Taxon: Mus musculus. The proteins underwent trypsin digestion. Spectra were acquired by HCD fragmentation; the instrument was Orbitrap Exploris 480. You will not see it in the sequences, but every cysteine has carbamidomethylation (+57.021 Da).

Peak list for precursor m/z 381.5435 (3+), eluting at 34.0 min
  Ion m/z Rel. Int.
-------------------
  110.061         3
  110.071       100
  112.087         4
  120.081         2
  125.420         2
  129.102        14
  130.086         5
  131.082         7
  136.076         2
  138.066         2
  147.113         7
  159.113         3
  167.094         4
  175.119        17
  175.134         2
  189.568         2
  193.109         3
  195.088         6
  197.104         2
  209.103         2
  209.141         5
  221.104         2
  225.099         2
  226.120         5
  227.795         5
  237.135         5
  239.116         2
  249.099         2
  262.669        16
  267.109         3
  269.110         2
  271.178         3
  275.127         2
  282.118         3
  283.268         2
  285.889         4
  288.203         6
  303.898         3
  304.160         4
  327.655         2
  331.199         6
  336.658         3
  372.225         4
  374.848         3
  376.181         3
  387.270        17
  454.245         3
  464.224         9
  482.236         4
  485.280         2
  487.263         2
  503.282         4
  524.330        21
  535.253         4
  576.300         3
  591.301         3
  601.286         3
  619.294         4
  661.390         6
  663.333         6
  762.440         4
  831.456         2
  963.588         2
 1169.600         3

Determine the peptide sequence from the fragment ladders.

The neutral mass of the precursor (m/z 381.5435, 3+) is 1141.609 Da.

y-ion series, C-terminus onward, starting at 19.018 (water plus a proton):
y1 175.119: +156.101 = R
y2 288.203: +113.084 = L/I
y3 387.270: +99.067 = V
y4 524.330: +137.060 = H
y5 661.390: +137.060 = H
y6 762.440: +101.050 = T
Delta (MH+ - last y): 380.18 = unidentified residues

The b-ion series, read from the N-terminus, with a start of 1.007 (one proton):
b2 195.088: +194.081 = possibly G + H
b3 282.118: +87.030 = S
b5 482.236: +200.118 = possibly L/I + S, or T + V
b6 619.294: +137.058 = H

Joining the ladders at b 282.118 and y 762.440: 99.07 = V

Sequence with mass gaps: <gap 194.081>SVTHHVLR. L stands for leucine or isoleucine, which have the same mass.

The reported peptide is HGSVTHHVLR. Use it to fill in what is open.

The gap of 194.081 is HG, calculated 194.080.
The whole peptide comes to 1141.610 Da, against 1141.609 measured.

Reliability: 99%
Peaks accounted for:
110.071 → imm. H
112.087 → imm. R-NH3
167.094 → a2
175.119 → y1
195.088 → b2
209.141 → HV-CO internal
221.104 → TH-H2O internal
237.135 → HV internal
239.116 → TH internal
262.669 → y4++
271.178 → y2-NH3
275.127 → HH internal
282.118 → b3
288.203 → y2
331.199 → y5++
387.270 → y3
464.224 → b5-H2O
482.236 → b5
503.282 → y9++
524.330 → y4
591.301 → a6
601.286 → b6-H2O
619.294 → b6
661.390 → y5
762.440 → y6